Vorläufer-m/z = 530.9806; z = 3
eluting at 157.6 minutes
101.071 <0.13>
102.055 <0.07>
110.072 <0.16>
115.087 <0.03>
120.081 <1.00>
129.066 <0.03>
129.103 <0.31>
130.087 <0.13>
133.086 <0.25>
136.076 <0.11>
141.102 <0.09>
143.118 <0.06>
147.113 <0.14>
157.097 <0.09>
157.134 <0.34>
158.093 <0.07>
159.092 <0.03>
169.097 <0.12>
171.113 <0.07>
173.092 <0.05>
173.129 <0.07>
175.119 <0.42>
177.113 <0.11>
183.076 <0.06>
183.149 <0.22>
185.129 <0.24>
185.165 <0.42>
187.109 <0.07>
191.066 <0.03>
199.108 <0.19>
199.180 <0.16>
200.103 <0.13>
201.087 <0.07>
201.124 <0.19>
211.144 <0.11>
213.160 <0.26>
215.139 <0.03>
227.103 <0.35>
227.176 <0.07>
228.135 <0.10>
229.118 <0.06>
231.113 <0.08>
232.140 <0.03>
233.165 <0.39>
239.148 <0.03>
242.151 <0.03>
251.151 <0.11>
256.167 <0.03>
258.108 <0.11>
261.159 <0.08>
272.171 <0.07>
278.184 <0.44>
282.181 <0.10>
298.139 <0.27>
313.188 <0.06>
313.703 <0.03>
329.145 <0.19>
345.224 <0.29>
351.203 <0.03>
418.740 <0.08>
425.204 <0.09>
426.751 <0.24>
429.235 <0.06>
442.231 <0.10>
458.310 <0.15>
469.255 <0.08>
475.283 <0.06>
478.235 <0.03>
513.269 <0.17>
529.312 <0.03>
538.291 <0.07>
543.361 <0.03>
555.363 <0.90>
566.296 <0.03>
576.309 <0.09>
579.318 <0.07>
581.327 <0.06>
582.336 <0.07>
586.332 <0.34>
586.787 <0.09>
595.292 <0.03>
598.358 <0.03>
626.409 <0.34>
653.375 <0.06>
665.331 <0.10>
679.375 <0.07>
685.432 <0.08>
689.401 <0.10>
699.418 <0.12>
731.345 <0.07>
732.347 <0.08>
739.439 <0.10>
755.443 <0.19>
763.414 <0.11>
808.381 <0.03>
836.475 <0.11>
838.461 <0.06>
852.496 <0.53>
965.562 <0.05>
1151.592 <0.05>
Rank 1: ALAQEILPQ[Deamidated]APIAVR (almost certain, 99%)
Mods: deamidation on Q9
Formula: C72H123N19O21
Calculated monoisotopic mass: 1589.9141 Da
Protein match: Enoyl-CoA hydratase domain-containing protein 2, mitochondrial (ECHDC2, Q86YB7)
Location: 226-240
Precursor neutral mass: 1589.920 Da
Interpreted peaks:
mz,ion
101.07,imm. Q
102.06,imm. E
157.13,a2
158.09,y1-NH3
175.12,y1
185.13,b2
256.17,b3
278.18,y5++
282.18,internal API
298.14,internal PQ[Deamidated]A
313.19,internal LAQ
313.70,y6++
329.15,internal AQE
345.22,y3
426.75,y8++
442.23,internal LAQE
458.31,y4
513.27,b5
555.36,y5
579.32,internal PQ[Deamidated]APIA
739.44,b7
755.44,y7
852.50,y8

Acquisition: organism=Homo sapiens. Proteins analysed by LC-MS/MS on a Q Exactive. Conditions of this sample: method: Q Exactive, LC-MS/MS. The peptides result from digestion with trypsin. Fragmentation was done with HCD.